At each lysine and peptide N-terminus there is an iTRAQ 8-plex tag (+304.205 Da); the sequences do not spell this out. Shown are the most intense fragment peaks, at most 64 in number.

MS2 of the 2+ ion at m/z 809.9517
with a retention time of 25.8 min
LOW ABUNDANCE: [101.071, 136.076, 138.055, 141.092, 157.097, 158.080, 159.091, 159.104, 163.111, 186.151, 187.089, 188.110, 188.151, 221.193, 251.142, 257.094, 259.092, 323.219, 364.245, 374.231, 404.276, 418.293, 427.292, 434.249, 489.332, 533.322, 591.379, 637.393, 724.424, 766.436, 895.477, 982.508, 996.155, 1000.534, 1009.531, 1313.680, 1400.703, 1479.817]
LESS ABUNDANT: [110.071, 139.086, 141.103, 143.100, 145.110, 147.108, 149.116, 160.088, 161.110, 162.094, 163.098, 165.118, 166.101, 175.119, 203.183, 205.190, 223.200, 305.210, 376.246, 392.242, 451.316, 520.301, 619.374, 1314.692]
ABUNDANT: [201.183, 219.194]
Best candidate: SQVFESWK [0.99]
Modified residues: only the fixed ones
Chemical formula: C61[13C]14H115N17[15N]2O20
Theoretical neutral mass: 1617.8976 Da
Explained intensity: 19%
Bond coverage: 7 of 7
Neutral mass: 1617.889 Da
Assignments:
| m/z | ion |
|---|---|
| 101.071 | Q immonium |
| 159.091 | W immonium |
| 305.210 | intact tag |
| 364.245 | a1 |
| 392.242 | b1 |
| 451.316 | y1 |
| 520.301 | b2 |
| 591.379 | a3 |
| 619.374 | b3 |
| 637.393 | y2 |
| 724.424 | y3 |
| 766.436 | b4 |
| 895.477 | b5 |
| 982.508 | b6 |
| 1000.534 | y5 |

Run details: Taxon: Acanthochromis polyacanthus. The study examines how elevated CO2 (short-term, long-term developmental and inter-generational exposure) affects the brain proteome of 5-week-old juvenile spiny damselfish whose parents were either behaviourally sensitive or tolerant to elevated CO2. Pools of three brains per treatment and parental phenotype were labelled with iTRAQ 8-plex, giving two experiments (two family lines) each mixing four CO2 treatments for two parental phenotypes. Recorded for this sample: material: whole brain; time: juvenile, 5 weeks old; extract: protein, tryptic peptides, SCX fractionated; mixed channels: control and elevated CO2 (short-term, long-term, inter-generational) for sensitive and tolerant parental phenotypes. Peptides were produced with trypsin as the protease. Spectra were acquired on Q Exactive HF.